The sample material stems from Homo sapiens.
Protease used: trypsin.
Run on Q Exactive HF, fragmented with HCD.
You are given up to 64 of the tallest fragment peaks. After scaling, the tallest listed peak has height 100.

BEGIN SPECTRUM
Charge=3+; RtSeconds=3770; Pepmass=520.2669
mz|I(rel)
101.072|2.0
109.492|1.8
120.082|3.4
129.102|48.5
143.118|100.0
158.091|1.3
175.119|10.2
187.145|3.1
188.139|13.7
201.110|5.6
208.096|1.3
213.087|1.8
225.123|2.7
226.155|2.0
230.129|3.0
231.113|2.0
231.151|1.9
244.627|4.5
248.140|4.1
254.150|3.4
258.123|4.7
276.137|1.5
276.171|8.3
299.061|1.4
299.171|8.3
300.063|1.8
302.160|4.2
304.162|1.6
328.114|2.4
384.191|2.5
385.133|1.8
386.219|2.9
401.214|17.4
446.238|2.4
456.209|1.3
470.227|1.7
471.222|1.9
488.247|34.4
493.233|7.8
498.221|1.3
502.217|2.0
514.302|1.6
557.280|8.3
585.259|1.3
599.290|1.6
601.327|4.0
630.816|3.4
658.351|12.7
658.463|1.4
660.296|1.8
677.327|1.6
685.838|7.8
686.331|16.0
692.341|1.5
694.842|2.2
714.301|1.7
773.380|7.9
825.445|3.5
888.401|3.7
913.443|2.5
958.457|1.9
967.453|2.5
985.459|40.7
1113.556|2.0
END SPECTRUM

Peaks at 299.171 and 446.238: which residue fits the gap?
Taking the difference yields 147.067, in agreement with phenylalanine (F), residue mass 147.068.

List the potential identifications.
* [+57.0215]-IQFKPDDGISPER, probable

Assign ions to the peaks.
101.072 is imm Q, 120.082 is imm F, 143.118 is a1, 158.091 is y1-NH3, 175.119 is y1, 201.110 is y3 2+, 213.087 is internal PD, 226.155 is internal KP, 244.627 is y4 2+, 276.171 is internal FK, 299.171 is b2, 304.162 is y2, 328.114 is internal PDD, 384.191 is y3-NH3, 385.133 is internal PDDG, 401.214 is y3, 446.238 is b3, 456.209 is internal KPDD, 471.222 is y4-NH3, 488.247 is y4, 493.233 is y9 2+, 498.221 is internal PDDGI, 557.280 is y10 2+, 601.327 is y5, 630.816 is y11 2+, 658.351 is y6, 685.838 is y12-H2O 2+, 686.331 is y12-NH3 2+, 694.842 is y12 2+, 773.380 is y7, 888.401 is y8, 958.457 is b8, 967.453 is y9-H2O, 985.459 is y9, 1113.556 is y10

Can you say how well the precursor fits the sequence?
The calculated m/z is 520.2669, so the error is +0.1 ppm.

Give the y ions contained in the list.
y1, y2, y3, y4, y5, y6, y7, y8, y9, y10, y11 and y12.

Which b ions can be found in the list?
b2, b3 and b8.

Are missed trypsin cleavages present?
None were missed.